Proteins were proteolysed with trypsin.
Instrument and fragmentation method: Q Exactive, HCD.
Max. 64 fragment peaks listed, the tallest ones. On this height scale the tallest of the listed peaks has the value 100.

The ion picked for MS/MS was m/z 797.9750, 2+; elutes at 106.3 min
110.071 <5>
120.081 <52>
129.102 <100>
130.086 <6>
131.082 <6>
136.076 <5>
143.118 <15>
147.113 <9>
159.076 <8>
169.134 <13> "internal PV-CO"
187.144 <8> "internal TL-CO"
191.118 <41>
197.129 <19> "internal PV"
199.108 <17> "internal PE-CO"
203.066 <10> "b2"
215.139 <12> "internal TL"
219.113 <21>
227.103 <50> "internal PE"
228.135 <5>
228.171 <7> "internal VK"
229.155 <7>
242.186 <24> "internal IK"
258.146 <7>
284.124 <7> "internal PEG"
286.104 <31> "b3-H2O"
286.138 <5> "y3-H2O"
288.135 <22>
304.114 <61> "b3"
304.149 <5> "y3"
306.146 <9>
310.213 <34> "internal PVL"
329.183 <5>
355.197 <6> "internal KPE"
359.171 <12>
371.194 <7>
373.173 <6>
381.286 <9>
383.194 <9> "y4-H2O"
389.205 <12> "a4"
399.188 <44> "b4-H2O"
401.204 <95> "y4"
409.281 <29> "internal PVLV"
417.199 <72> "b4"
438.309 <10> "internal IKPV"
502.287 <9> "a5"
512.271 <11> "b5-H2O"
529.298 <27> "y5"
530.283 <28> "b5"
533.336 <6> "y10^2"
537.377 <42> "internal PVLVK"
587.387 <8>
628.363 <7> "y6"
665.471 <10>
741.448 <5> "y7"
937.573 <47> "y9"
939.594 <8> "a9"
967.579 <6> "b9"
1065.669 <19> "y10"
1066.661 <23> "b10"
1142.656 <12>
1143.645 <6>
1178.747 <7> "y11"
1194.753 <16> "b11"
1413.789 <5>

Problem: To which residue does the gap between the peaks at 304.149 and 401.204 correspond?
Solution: Peak-to-peak difference 97.055; matches proline (P), residue mass 97.053.

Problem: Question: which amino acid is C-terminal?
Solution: It is valine (V).

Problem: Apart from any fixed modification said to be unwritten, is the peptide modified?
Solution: None to report.

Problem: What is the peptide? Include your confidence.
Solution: SDTLIKPVLVKPEGV
Reliability: high, 99%

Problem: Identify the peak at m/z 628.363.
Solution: The ion observed at m/z 628.363 is y6. It represents the last 6 residues (VKPEGV), charge 1+.

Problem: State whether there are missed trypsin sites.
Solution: No missed sites.

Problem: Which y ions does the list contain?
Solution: y3, y4, y5, y6, y7, y9, y10 and y11.

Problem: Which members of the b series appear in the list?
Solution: b2, b3, b4, b5, b9, b10 and b11.